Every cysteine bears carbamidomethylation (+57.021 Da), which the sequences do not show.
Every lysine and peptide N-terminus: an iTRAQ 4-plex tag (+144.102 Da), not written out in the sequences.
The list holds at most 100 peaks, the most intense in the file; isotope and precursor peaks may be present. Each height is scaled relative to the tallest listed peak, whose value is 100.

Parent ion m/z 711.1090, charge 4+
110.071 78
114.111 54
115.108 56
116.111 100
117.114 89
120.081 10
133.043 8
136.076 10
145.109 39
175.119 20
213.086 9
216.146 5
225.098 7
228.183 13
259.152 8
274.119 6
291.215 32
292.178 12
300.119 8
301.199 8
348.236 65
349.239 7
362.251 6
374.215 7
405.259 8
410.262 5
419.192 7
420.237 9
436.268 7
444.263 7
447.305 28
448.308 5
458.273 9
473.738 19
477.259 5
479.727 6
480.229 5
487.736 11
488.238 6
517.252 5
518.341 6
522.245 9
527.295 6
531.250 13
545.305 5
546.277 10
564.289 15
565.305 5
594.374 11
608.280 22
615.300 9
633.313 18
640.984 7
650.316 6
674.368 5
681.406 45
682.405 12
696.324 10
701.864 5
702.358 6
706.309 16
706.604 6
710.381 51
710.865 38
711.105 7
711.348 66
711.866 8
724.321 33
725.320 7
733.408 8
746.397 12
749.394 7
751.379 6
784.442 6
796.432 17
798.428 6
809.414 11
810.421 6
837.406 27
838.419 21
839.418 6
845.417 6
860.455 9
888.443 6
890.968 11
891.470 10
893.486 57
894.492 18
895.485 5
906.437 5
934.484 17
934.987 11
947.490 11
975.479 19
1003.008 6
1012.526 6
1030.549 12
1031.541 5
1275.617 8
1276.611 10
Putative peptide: FQGSCLHSWEYKHPDSFVGK
Estimated probability: 99%
Alternative assignments: nothing close
Modified residues: only the fixed ones
Calculated mass: 2840.4070 Da
Error: -0.0 ppm
Cleavages seen: 17 of 19
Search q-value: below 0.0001
From protein: Flavin-containing monooxygenase (Gm4846, B2RWH8)
Protein's organism: Mus musculus
Order not shown by the fragments: W9-E10, Y11-K12
Annotation: H immonium 110.071, tag reporter 114.111, tag reporter 115.108, tag reporter 116.111, tag reporter 117.114, F immonium 120.081, C(cam) immonium 133.043, Y immonium 136.076, intact tag 145.109, int PD 213.086, int HS 225.098, int SW 274.119, y1 291.215, b1 292.178, int PDS 300.119, y2 348.236, y2 iso1 349.239, int KH 410.262, b2 420.237, int YK 436.268, y3 447.305, y3 iso1 448.308, b3 477.259, b7++ 487.736, b7++ iso1 488.238, b8-H2O++ 522.245, b8++ 531.250, b4-H2O 546.277, b4 564.289, y4 594.374, b13+++ 650.316, y5 681.406, y5 iso1 682.405, a5 696.324, b5-H2O 706.309, parent-H2O++++ 706.604, parent++++ 711.105, b5 724.321, b5 iso1 725.320, y10++ 733.408, y6 796.432, a6 809.414, a6 iso1 810.421, b6 837.406, y12++ 890.968, y12++ iso1 891.470, y7 893.486, y7 iso1 894.492, b12++ 906.437, y13++ 934.484, y13++ iso1 934.987, y14++ 1003.008, y8-H2O 1012.526, y8 1030.549, y19++ 1275.617

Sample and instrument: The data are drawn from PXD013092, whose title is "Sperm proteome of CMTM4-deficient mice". Sample: Mus musculus. Sample details: material: sperm; itraq mix: Cmtm4 knockout and wild type. The proteins were cleaved with trypsin. The instrument used was Q Exactive.